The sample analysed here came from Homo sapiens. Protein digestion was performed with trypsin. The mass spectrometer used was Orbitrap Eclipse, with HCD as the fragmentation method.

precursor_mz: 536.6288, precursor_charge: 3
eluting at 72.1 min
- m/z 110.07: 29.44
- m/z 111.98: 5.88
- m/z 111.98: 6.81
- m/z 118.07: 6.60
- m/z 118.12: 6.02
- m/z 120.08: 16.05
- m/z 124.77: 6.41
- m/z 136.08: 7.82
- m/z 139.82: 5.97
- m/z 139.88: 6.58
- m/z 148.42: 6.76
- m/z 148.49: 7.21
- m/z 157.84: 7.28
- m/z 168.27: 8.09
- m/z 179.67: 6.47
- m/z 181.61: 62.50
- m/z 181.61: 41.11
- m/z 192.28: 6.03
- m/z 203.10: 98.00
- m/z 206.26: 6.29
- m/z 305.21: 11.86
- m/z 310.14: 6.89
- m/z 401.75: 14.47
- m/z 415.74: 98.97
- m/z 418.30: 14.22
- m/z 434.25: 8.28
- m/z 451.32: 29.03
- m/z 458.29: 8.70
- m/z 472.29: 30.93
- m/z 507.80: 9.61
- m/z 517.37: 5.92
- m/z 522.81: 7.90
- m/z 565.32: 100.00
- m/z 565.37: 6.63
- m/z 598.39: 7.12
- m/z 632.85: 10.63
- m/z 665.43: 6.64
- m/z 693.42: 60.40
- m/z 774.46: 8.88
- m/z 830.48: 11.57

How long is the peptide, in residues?
11 amino acid residues.

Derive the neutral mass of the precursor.
Subtract 1.00728 from the m/z and multiply the result by 3: 1606.865 Da.

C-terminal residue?
S (serine).

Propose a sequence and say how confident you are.
(+304.21)-LFQHIADYLPS, probability 99%

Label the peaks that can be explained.
b7++	565.32
b4++	415.74
y2	203.10
b3	693.42
b5++	472.29
Imm-H	110.07
Imm-F	120.08
b1	418.30
whole tag	305.21
b4	830.48
b6++	507.80
Imm-Y	136.08
a3	665.43
b2	565.37